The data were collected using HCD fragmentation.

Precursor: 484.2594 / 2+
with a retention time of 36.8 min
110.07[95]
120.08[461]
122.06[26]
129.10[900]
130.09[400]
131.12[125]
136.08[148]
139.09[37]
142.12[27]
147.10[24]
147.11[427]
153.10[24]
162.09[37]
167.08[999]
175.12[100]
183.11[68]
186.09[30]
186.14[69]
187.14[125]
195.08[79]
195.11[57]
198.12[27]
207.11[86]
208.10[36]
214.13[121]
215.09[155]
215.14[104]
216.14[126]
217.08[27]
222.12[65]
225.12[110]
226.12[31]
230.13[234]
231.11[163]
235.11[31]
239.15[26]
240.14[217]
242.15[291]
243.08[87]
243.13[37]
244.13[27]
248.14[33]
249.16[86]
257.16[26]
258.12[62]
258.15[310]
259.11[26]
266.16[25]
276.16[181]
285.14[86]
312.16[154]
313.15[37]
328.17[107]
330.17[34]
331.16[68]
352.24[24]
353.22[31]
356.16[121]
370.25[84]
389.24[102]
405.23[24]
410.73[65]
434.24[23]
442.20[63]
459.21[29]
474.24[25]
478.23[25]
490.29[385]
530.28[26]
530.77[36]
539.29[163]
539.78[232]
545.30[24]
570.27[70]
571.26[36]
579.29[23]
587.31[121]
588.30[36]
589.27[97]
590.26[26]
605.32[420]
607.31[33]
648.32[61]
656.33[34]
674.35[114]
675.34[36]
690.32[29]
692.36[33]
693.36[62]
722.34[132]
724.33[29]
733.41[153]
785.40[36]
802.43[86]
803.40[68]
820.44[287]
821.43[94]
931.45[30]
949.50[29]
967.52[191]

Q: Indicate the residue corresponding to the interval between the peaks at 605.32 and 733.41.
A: The gap equals 128.09 and corresponds to lysine (K), which has a residue mass of 128.09.

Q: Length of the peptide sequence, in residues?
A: It has 8 residues.

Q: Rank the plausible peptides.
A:
1. FSKDTLEK (high, 99%)

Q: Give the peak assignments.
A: imm F 120.08, y1-H2O 129.10, y1-NH3 130.09, y1 147.11, a2 207.11, b2 235.11, y2-H2O 258.15, y2 276.16, int DTL-H2O 312.16, int SKD-H2O 313.15, int DTL 330.17, int SKD 331.16, y3 389.24, y7(2+) 410.73, int DTLE 459.21, b4 478.23, y4 490.29, y5-H2O 587.31, y5 605.32, b6-H2O 674.35, b6-NH3 675.34, b6 692.36, y6 733.41, y7-H2O 802.43, y7 820.44, precursor 967.52

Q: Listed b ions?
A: b2, b4 and b6.

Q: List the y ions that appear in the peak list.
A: y1, y2, y3, y4, y5, y6 and y7.

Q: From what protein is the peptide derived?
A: Histone-lysine N-methyltransferase SMYD1 (SMYD1, Q8NB12), residues 308 to 315.

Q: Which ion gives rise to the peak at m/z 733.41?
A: The annotation at m/z 733.41 is y6, which stands for the last 6 residues (KDTLEK), charge 1+.